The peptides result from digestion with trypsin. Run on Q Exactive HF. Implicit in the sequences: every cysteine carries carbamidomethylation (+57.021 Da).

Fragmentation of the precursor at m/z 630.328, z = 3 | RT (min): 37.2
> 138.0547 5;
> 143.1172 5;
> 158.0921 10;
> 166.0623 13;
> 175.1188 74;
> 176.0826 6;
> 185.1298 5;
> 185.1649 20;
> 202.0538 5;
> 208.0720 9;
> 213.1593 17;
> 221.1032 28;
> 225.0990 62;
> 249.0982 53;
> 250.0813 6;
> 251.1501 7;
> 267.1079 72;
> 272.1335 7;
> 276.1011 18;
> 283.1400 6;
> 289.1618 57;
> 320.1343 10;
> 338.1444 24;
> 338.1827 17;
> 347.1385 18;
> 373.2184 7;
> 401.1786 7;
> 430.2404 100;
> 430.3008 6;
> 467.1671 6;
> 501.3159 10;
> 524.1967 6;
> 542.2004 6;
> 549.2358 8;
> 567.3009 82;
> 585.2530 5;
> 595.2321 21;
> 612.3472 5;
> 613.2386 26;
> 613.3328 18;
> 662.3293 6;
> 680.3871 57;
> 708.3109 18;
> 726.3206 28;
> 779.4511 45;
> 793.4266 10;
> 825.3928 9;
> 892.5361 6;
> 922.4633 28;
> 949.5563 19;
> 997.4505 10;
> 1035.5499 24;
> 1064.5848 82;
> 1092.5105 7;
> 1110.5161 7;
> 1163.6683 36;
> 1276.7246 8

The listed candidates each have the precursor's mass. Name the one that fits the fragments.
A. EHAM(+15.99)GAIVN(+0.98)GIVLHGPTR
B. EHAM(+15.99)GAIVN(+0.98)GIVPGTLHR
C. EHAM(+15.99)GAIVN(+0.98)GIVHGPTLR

Best fit: A

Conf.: 99%
Annotated peaks:
* 175.1188 = y1+ +R
* 373.2184 = y3+ +PT
* 430.2404 = y4+ +G
* 567.3009 = y5+ +H
* 680.3871 = y6+ +L
* 779.4511 = y7+ +V
* 892.5361 = y8+ +I
* 949.5563 = y9+ +G
* 1064.5848 = y10+ +N(+0.98)
* 1276.7246 = y12+ +IV
* 267.1079 = b2+ +EH
* 338.1444 = b3+ +A
* 542.2004 = b5+ +M(+15.99)G
* 613.2386 = b6+ +A
* 726.3206 = b7+ +I
* 825.3928 = b8+ +V
* 997.4505 = b10+ +N(+0.98)G
* 1110.5161 = b11+ +I
* 158.0921 = y1-NH3+
* 249.0982 = b2-H2O+
* 320.1343 = b3-H2O+
* 467.1671 = b4-H2O+
* 524.1967 = b5-H2O+
* 595.2321 = b6-H2O+
* 662.3293 = b7-CH4SO+
* 708.3109 = b7-H2O+
* 1092.5105 = b11-H2O+
* 185.1298 = AI internal
* 185.1649 = IV-CO internal
* 213.1593 = IV internal
* 251.1501 = LH internal
* 276.1011 = AM(+15.99)G internal
* 347.1385 = AM(+15.99)GA internal